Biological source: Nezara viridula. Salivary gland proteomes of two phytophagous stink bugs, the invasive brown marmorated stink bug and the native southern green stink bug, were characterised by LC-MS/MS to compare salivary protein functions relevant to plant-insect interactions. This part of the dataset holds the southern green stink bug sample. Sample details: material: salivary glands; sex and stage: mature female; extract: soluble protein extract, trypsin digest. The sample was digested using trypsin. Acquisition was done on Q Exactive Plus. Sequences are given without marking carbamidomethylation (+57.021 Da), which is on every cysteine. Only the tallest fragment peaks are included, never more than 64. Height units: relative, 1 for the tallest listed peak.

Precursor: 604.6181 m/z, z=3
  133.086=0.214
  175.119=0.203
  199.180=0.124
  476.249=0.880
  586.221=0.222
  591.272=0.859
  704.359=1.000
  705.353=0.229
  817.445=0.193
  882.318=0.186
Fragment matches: 175.119 y1, 476.249 y4, 586.221 b5-H2O, 591.272 y5, 704.359 y6, 817.445 y7, 882.318 b7
Sequence: EMDEVYDLLIDTAER, 0.90
Elemental formula: C77H122N18O30S | Precursor error: +1.6 ppm | Backbone bonds with an ion: 6 of 14 | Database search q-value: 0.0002 | From protein: Ufm1-specific protease 2 (NEZAVI_LOCUS3342, A0A9P0H2B9) | Measured neutral mass: 1810.832 Da